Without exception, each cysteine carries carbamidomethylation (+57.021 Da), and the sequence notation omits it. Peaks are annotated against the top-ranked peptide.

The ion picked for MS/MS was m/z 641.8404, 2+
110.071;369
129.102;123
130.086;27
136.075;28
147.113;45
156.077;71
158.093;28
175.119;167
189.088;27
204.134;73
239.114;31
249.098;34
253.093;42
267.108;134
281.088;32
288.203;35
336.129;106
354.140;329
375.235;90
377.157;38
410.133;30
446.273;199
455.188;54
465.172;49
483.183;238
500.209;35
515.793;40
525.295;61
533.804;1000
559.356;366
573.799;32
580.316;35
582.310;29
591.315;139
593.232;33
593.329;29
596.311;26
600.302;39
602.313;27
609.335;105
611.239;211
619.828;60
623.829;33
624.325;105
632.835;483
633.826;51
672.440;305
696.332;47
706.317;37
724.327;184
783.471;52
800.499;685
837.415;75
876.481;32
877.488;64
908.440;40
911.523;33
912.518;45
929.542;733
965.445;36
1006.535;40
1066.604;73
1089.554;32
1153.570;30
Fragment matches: 175.119 [y1], 288.203 [y2], 375.235 [y3], 446.273 [y4], 559.356 [y5], 672.440 [y6], 800.499 [y7], 929.542 [y8], 1066.604 [y9], 533.804 [y9(2+)], 591.315 [y10(2+)], 354.140 [b3], 483.183 [b4], 611.239 [b5], 724.327 [b6], 837.415 [b7], 908.440 [b8], 158.093 [y1-NH3], 783.471 [y7-NH3], 911.523 [y8-H2O], 912.518 [y8-NH3], 525.295 [y9-NH3(2+)], 582.310 [y10-H2O(2+)], 336.129 [b3-H2O], 465.172 [b4-H2O], 593.232 [b5-H2O], 706.317 [b6-H2O], 189.088 [a2], 455.188 [a4], 696.332 [a6], 632.835 [p-H2O(2+)], 239.114 [HE-CO internal], 249.098 [HE-H2O internal], 253.093 [DH internal], 267.108 [HE internal], 110.071 [imm(H)]
Likeliest peptide: TDHEQIIASLR
Certainty: very high, 99%
Could also be: -
Modified residues: none
Theoretical neutral mass: 1281.6677 Da
Mass error: -1.1 ppm
Bonds covered: 10 of 10
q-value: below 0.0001

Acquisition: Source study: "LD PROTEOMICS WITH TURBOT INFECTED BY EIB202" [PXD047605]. The sample under study is from Scophthalmus maximus. Recorded for this sample: material: liver lipid droplets; time: 48 hours post-injection; treatment: PBS injection (control). Proteolysis was carried out with trypsin. The spectra come from Q Exactive HF, and fragmentation was by HCD.